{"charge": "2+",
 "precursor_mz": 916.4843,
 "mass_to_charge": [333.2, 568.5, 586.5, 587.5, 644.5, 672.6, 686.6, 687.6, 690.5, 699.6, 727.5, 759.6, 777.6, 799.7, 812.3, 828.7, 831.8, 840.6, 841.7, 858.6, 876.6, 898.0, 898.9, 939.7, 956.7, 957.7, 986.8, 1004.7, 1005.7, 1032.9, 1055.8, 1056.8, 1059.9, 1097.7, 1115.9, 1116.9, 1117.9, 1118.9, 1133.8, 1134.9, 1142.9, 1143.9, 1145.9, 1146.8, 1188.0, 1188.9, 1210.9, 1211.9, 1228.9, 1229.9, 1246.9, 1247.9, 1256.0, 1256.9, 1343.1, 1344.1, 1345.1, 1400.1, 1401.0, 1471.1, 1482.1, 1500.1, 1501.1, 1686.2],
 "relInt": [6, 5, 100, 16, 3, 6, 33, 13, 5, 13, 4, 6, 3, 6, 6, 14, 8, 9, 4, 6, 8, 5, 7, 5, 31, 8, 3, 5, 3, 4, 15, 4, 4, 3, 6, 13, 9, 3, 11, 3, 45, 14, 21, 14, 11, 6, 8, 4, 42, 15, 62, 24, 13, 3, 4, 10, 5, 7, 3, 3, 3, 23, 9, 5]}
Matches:
1. GLFDGSLSVQEIPGVWK | 99%
Modifications: none
Monoisotopic mass: 1830.9516 Da
Error: +1.3 ppm
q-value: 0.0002
Neutral mass: 1830.954 Da
Fragment ions: y5 (586.5); b12 (1246.9); y10 (1142.9); b12-H2O (1228.9); y8 (956.7); b12 M+1 (1247.9); b15 (1500.1); y5 M+1 (587.5); y9 (1055.8); b12-H2O M+1 (1229.9); y10 M+1 (1143.9); y7 (828.7); y11 (1256.0); y6 (699.6); b11-NH3 (1116.9); b11 (1133.8); b13 (1344.1); b15 M+1 (1501.1); b11-NH3 M+1 (1117.9); y15++ (831.8); b9 (876.6); y8 M+1 (957.7); y13 (1400.1); b11-H2O (1115.9); b9-H2O (858.6); b8-H2O (759.6); b10 (1004.7); b7 (690.5); y8-NH3 (939.7); y5-H2O (568.5); b13 M+1 (1345.1); b16 (1686.2); y9 M+1 (1056.8); y12 (1343.1); b10 M+1 (1005.7); b11 M+1 (1134.9); b8 (777.6); b10-H2O (986.8); b15-H2O (1482.1); y11 M+1 (1256.9)

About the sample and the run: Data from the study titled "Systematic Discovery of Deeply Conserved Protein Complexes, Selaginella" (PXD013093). Sample origin: Selaginella moellendorffii. Experimental condition: run type: fraction series; material: green tissue; extract: native protein extract, size exclusion chromatography; fraction: SEC fraction 23. Cleaved with trypsin. The peptides were measured on Orbitrap Fusion Lumos. Low-resolution MS/MS; allow 0.5 m/z on fragment masses.